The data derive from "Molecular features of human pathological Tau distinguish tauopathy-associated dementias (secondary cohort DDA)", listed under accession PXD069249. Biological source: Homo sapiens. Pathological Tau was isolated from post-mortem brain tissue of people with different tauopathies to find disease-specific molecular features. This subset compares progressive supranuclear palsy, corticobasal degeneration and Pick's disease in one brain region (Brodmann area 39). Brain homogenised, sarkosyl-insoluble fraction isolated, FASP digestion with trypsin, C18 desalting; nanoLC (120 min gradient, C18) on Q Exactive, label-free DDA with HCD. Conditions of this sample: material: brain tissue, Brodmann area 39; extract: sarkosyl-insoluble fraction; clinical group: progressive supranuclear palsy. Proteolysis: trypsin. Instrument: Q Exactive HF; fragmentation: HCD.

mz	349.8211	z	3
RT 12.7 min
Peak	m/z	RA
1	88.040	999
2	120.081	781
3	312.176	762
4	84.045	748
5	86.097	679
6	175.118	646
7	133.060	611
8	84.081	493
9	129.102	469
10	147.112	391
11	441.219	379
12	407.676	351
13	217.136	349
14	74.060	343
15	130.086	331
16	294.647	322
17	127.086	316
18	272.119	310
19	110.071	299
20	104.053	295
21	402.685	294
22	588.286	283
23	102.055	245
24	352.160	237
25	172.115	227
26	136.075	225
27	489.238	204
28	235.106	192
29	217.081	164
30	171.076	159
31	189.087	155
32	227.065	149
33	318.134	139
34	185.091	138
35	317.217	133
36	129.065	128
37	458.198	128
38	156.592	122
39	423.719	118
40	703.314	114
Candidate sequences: {"DQTDFEHR": 0.99}
Modified residues: none
Precursor mass error: -0.3 ppm
Backbone bonds with an ion: 6 of 7
Neutral mass: 1046.441 Da
Order taken from the database: D1-Q2
What each peak is: 74.060 imm. T; 84.045 imm. E-H2O; 88.040 a1; 102.055 imm. E; 110.071 imm. H; 120.081 imm. F; 156.592 y2^2; 175.118 y1; 189.087 internal-TD-CO; 217.081 internal-TD; 227.065 b2-NH3; 294.647 y4^2; 312.176 y2; 352.160 y5^2; 402.685 y6^2; 441.219 y3; 458.198 y7-NH3^2; 588.286 y4; 703.314 y5